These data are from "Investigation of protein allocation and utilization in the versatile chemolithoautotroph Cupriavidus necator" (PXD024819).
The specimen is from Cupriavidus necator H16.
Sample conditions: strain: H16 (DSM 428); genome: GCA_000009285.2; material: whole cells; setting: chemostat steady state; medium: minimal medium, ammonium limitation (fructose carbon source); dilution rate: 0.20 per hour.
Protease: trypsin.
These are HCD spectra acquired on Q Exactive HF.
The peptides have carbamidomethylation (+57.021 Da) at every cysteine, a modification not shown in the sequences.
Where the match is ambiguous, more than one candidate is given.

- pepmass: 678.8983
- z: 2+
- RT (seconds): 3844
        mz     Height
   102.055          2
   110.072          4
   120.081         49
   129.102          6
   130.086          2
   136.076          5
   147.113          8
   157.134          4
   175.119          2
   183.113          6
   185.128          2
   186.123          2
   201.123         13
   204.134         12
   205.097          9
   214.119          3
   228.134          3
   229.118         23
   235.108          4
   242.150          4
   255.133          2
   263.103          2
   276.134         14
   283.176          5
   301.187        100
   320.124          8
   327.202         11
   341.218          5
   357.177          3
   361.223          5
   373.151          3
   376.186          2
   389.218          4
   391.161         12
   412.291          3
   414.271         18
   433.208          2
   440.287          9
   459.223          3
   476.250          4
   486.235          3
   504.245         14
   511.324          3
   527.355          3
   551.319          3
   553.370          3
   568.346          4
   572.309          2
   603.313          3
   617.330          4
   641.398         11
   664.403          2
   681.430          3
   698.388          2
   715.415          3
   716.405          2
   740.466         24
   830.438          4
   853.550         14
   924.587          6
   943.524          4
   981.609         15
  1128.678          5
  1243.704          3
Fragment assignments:
- y1 +K, 147.11
- y2 +G, 204.13
- y3 +P, 301.19
- y4 +L, 414.27
- y5 +I, 527.36
- y6 +N, 641.40
- y7 +V, 740.47
- y8 +I, 853.55
- y9 +A, 924.59
- y10 +G, 981.61
- y11 +F, 1128.68
- y12 +D, 1243.70
- b2 +LD, 229.12
- b3 +F, 376.19
- b4 +G, 433.21
- b5 +A, 504.25
- b6 +I, 617.33
- b8 +VN, 830.44
- b9 +I, 943.52
- y1-H2O, 129.10
- y1-NH3, 130.09
- y2-H2O, 186.12
- y3-H2O, 283.18
- b5-H2O, 486.24
- b7-H2O, 698.39
- a2, 201.12
- a5, 476.25
- int. AI-CO, 157.13
- int. AI, 185.13
- int. FG, 205.10
- int. VN, 214.12
- int. NI, 228.13
- int. DF-CO, 235.11
- int. GAI, 242.15
- int. DF, 263.10
- int. FGA, 276.13
- int. DFG, 320.12
- int. IVN, 327.20
- int. NIL, 341.22
- int. FGAI, 389.22
- int. DFGA, 391.16
- int. IVNI, 440.29
- immonium F, 120.08
Match: LDFGAIVNILPGK
Match confidence: very strong, 99%
Mods: none
Error: +0.6 ppm
Explained intensity: 87%
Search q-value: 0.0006
Precursor neutral mass: 1355.782 Da
Peptide ends: one end was not made by the enzyme